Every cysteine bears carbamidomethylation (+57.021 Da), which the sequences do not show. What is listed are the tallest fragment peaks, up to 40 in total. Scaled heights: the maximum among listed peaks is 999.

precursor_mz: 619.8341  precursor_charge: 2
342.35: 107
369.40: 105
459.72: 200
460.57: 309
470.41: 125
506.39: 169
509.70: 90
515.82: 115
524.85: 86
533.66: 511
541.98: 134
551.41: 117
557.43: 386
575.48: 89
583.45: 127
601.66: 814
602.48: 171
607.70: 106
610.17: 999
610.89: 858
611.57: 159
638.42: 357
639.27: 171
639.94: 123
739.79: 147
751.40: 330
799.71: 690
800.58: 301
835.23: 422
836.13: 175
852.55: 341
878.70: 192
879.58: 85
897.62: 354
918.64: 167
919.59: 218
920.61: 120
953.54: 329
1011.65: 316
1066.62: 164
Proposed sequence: TALTTISDAAFK
Match probability: 0.99
Intensity explained: 28%
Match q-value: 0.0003
Identified fragments:
y5: 551.41
y6: 638.42
y7: 751.40
y8: 852.55
y9: 953.54
y10: 1066.62
b4-H2O: 369.40
b5-H2O: 470.41
b6-H2O: 583.45
prec-H2O^2: 610.89
y6 13C: 639.27

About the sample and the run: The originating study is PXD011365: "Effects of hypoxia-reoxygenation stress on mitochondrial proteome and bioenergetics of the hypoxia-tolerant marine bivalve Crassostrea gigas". Sample: Magallana gigas. Recorded for this sample: material: gill mitochondria; extract: phosphoprotein-enriched mitochondrial proteins. Proteins were proteolysed with trypsin. Fragmentation was carried out by CID. Expect fragment mass errors of up to 0.5 m/z.